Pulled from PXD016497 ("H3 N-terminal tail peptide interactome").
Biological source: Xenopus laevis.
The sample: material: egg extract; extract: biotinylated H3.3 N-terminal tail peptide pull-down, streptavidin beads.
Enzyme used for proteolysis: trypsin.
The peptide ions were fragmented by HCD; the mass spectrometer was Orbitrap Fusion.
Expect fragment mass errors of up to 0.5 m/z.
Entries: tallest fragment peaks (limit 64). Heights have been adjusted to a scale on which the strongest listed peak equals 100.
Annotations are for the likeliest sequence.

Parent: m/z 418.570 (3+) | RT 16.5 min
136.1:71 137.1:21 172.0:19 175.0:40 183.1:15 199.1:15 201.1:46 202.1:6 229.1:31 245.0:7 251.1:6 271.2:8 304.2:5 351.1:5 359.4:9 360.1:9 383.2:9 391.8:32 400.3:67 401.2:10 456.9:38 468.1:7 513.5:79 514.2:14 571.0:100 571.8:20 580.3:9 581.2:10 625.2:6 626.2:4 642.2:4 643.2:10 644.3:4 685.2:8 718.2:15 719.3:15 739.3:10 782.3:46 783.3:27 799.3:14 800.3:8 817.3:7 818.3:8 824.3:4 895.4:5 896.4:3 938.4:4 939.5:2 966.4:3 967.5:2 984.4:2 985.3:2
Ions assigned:
y1: 175.0
a2: 201.1
b2: 229.1
y2: 304.2
y6^2: 400.3
y7^2: 456.9
y8^2: 513.5
y9^2: 571.0
y5-17: 685.2
y6: 799.3
y6 13C: 800.3
y7-17: 895.4
y7-17 13C: 896.4
Putative peptide: IDIIPNRQER (very high)
Modifications: none
Formula: C53H92N18O17
Theoretical neutral mass: 1252.6888 Da
Explained intensity: 48%
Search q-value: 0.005
Neutral mass: 1252.688 Da